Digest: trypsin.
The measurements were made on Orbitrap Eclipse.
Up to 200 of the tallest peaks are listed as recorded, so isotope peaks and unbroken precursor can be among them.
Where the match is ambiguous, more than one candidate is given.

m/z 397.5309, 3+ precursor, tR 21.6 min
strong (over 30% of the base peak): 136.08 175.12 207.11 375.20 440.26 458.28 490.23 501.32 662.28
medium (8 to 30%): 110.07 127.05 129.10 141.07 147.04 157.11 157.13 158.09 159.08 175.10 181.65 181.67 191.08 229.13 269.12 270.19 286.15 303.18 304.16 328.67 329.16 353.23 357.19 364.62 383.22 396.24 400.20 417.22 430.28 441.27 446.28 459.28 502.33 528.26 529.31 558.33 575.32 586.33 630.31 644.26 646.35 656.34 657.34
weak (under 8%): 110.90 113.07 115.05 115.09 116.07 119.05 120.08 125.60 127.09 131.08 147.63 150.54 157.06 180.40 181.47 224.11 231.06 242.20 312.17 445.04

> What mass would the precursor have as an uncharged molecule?
The calculation (m/z − 1.00728) × 3 returns 1189.571 Da.

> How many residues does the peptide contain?
11 residues in total.

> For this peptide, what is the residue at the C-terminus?
That is arginine (R).

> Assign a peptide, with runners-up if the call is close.
RLTSAGDDAER (99%)

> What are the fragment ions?
127.09 -> b2-17^2; 131.08 -> internal SA-28; 141.07 -> internal SA-18; 157.11 -> y1-18; 158.09 -> y1-17; 159.08 -> internal SA; 175.12 -> y1; 242.20 -> a2; 270.19 -> b2; 286.15 -> y2-18; 304.16 -> y2; 353.23 -> b3-18; 357.19 -> y3-18; 375.20 -> y3; 430.28 -> a4; 440.26 -> b4-18; 441.27 -> b4-18 isotope; 458.28 -> b4; 459.28 -> b4 isotope; 490.23 -> y4; 501.32 -> a5; 529.31 -> b5; 586.33 -> b6; 644.26 -> y6-18; 662.28 -> y6

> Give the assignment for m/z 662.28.
That's y6 at m/z 662.28, in other words the last 6 residues (GDDAER), charge 1+.

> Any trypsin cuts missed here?
The peptide has 1, after R1.